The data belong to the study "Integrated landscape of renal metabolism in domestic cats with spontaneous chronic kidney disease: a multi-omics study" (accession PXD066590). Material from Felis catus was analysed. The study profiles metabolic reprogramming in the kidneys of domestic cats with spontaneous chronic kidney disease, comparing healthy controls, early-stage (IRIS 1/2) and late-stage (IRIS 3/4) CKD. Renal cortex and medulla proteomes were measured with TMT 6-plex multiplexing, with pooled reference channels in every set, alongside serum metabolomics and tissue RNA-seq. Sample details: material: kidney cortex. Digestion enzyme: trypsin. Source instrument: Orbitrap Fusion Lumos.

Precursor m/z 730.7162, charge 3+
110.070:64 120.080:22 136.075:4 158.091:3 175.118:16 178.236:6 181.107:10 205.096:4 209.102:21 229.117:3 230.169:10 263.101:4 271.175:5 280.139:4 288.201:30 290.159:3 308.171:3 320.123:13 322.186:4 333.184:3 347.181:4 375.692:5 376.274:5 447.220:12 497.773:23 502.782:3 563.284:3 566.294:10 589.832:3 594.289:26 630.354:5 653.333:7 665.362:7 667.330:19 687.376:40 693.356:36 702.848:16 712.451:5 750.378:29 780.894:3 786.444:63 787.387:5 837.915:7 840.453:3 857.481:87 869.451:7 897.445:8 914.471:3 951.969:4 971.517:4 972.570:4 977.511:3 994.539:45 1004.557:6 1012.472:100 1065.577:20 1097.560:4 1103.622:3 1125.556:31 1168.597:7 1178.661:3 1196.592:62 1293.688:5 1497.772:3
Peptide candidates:
* (tmt)-GC(cam)FVGFDLAHAVGNVELR, confident
Mods: a TMT 6/10/11-plex tag on the N-terminus and carbamidomethylation on C2
Elemental formula: C95[13C]4H153N26[15N]O27S
Monoisotopic mass: 2189.1254 Da
Bond coverage: 15 of 17
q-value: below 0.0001
From protein: Kynureninase (KYNU, A0ABI7Z8V6)
Organism: Felis catus
Neutral mass: 2189.127 Da
Order not fixed by the main ion series: G1-C2, V15-E16
Annotated peaks:
1012.472  b7
857.481  y8
110.070  imm H
786.444  y7
1196.592  b9
994.539  y9
687.376  y6
693.356  b4
1125.556  b8
288.201  y2
750.378  b5
594.289  b3
497.773  y9(2+)
120.080  imm F
209.102  int. AH
1065.577  y10
667.330  b10(2+)
702.848  b11(2+)
175.118  y1
320.123  int. GFD
447.220  b2
230.169  tag ion
181.107  int. AH-CO
566.294  a3
897.445  b6
1168.597  a9
837.915  b14(2+)
869.451  a6
665.362  a4
271.175  y2-NH3
630.354  y5
1293.688  y12
1097.560  a8
205.096  int. GF
263.101  int. FD
951.969  b16(2+)
280.139  int. AHA
322.186  int. LAH
1497.772  y14
229.117  int. DL
977.511  y9-NH3
780.894  b13(2+)
158.091  y1-NH3
589.832  y11(2+)
308.171  int. HAV
1178.661  y11
840.453  y8-NH3